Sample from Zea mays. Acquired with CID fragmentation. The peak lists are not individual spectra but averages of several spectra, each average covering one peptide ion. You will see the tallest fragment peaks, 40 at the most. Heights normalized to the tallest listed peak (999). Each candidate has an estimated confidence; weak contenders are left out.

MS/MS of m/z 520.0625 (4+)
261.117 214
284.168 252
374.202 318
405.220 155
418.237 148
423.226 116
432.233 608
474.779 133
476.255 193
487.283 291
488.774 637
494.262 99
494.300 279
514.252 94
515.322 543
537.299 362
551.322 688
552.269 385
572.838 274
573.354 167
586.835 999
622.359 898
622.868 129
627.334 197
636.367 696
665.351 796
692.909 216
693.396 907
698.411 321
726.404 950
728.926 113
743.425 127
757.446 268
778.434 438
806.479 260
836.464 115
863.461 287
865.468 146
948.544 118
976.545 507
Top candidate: LRDELVHLPVVLAAGPLHK
P(correct): 99%
Competing matches: none
Modifications: none; Calculated monoisotopic mass: 2076.2208 Da; Matched intensity: 66%; Backbone bonds with an ion: 13 of 18; Residues whose order the peaks leave open: L1-E4, P16-L17, H18-K19
Ions assigned:
- 284.168: y(2)
- 494.300: y(4)
- 551.322: y(5)
- 622.359: y(6)
- 693.396: y(7)
- 806.479: y(8)
- 514.252: b(4)
- 627.334: b(5)
- 726.404: b(6)
- 863.461: b(7)
- 432.233: b(7)^2
- 976.545: b(8)
- 488.774: b(8)^2
- 537.299: b(9)^2
- 586.835: b(10)^2
- 636.367: b(11)^2
- 692.909: b(12)^2
- 423.226: b(7)-H2O^2
- 698.411: a(6)
- 948.544: a(8)
- 405.220: internal-GPLH